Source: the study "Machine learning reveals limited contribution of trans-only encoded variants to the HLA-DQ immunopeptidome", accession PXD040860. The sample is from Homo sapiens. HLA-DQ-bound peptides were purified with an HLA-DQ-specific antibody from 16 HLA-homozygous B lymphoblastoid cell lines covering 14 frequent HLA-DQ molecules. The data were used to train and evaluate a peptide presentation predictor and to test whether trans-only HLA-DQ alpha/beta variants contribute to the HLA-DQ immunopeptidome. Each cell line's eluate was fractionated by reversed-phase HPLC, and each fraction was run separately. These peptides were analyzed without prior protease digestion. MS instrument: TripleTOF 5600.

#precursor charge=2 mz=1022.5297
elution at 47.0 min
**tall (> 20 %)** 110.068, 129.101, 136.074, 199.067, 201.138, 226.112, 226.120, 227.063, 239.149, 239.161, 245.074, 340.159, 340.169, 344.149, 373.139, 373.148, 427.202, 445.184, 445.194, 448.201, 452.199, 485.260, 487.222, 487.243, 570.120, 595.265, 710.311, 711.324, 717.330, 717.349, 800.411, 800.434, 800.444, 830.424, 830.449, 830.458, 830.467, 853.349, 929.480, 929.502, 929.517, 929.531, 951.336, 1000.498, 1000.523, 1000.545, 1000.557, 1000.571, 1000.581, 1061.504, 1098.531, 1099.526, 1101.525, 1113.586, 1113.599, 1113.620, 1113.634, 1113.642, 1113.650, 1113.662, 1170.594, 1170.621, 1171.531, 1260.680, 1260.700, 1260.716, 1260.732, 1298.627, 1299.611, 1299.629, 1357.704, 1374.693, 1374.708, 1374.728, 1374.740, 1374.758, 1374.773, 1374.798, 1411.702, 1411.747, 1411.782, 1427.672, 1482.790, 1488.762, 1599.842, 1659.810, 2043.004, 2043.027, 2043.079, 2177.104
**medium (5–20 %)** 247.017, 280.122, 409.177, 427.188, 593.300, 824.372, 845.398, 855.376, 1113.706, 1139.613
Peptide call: EDVTPQNFLAVLRGDAEAV - 99%
PTMs: none
Cleavages seen: 10 of 18
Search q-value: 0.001
Protein: Legumain (LGMN, Q99538)
Residues: 106-124
Neutral mass: 2043.045 Da
Assigned peaks:
- y10, 1000.545
- y15, 1599.842
- y11, 1113.620
- b2, 245.074
- b3, 344.149
- y13, 1374.740
- b2-H2O, 227.063
- y8, 830.449
- y15^2+, 800.434
- int PQN, 340.159
- y7, 717.349
- y9, 929.502
- y12, 1260.700
- b10-NH3 iso1, 1099.526
- b4, 445.194
- int GDAE, 373.139
- b10-NH3, 1098.531
- y13-NH3, 1357.704
- b4-H2O, 427.188